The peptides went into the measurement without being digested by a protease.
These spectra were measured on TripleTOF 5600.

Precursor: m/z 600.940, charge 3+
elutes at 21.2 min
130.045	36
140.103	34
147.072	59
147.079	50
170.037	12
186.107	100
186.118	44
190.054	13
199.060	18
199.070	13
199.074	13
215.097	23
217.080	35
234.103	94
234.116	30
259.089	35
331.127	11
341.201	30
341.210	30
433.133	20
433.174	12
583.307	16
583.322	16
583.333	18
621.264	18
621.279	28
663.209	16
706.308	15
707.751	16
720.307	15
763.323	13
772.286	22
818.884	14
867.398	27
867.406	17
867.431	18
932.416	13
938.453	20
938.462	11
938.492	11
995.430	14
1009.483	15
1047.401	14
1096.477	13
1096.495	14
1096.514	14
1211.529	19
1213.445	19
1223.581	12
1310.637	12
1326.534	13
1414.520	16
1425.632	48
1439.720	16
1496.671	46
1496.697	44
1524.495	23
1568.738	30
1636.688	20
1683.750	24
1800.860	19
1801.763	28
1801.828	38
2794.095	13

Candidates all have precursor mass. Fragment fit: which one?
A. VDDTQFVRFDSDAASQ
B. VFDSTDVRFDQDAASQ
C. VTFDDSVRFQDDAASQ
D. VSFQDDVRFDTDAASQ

A; VDDTQFVRFDSDAASQ. Totals of matched b and y ions: 8 for A, 6 for B, 6 for C and 5 for D.

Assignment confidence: secure
Annotation: 130.045 is y1-NH3, 147.079 is y1, 215.097 is b2, 217.080 is y2-NH3, 234.103 is y2, 706.308 is b6, 818.884 is b15-H2O++, 1223.581 is b10, 1310.637 is b11, 1425.632 is b12, 1496.671 is b13, 1568.738 is y14-H2O, 1636.688 is b15-H2O, 1683.750 is y15-H2O